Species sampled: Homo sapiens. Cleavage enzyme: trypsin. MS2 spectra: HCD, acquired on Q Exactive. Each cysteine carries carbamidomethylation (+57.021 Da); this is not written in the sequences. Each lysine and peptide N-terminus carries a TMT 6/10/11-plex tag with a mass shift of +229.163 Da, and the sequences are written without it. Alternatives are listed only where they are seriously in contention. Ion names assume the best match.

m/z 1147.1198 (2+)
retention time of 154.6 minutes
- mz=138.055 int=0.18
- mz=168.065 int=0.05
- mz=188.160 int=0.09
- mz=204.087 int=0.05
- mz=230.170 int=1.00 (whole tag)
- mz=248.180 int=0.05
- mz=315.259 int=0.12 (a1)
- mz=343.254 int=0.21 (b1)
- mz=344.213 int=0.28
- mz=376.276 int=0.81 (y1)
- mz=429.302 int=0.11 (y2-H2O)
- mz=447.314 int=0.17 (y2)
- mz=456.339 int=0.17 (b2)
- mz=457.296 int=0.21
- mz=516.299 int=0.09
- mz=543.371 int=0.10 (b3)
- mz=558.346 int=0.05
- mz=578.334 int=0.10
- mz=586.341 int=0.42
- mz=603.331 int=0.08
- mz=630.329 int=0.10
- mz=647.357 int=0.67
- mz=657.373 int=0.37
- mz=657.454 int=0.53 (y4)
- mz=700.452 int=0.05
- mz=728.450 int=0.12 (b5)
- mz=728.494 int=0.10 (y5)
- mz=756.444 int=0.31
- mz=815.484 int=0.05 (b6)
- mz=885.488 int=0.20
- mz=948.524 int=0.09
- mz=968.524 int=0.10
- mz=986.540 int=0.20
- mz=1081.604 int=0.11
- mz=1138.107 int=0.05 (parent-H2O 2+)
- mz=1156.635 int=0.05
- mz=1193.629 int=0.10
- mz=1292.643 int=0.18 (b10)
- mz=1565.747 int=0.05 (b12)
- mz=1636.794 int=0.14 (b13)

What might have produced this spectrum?
IISNASCTTN[Deamidated]CLAPLAK [probable]

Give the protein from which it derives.
Glyceraldehyde-3-phosphate dehydrogenase (GAPDH, P04406), residues 146 to 162.